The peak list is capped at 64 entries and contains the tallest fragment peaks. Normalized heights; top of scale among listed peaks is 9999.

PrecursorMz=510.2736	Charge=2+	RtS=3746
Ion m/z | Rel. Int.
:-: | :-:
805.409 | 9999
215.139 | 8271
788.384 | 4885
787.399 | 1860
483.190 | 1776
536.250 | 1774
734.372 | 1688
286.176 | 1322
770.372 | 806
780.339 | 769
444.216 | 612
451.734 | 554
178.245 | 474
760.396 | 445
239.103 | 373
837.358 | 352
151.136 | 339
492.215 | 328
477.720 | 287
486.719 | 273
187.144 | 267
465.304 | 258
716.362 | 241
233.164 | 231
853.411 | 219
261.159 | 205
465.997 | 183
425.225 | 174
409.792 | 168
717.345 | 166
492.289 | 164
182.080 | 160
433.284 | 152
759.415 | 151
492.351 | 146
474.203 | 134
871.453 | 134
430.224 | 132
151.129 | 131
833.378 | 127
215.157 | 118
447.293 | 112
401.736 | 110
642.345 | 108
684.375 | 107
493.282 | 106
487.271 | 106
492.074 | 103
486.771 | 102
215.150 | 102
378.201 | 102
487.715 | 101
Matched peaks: y3 +APV = 286.176; y6 +ENL = 642.345; b2 +TI = 215.139; b3 +Y = 378.201; b6 +ENL = 734.372; b7 +A = 805.409; b6-H2O = 716.362; b6-NH3 = 717.345; b7-H2O = 787.399; b7-NH3 = 788.384; a2 = 187.144
Peptide: TIYENLAPV
Match confidence: 0.99
Mods: none; Elemental formula: C47H74N10O15; Monoisotopic mass: 1018.5335 Da; Mass error: -0.8 ppm; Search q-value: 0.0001; Source protein: Receptor-type tyrosine-protein phosphatase eta (PTPRJ, Q12913); Neutral mass: 1018.533 Da

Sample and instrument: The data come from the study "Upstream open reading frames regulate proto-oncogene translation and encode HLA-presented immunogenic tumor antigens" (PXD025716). Taxonomy: Homo sapiens. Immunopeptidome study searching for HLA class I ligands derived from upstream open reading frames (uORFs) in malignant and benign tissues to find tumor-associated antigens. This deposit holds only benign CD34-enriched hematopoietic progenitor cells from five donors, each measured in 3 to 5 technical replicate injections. Experimental condition: material: CD34-enriched hematopoietic progenitor cells from mobilized blood; clinical group: benign (no hematological malignancy); extract: HLA class I peptides (W6/32 immunoaffinity); method: nano-LC-MS/MS, Orbitrap Fusion Lumos, CID, positive. Digestion enzyme: none used. Fragmentation: CID.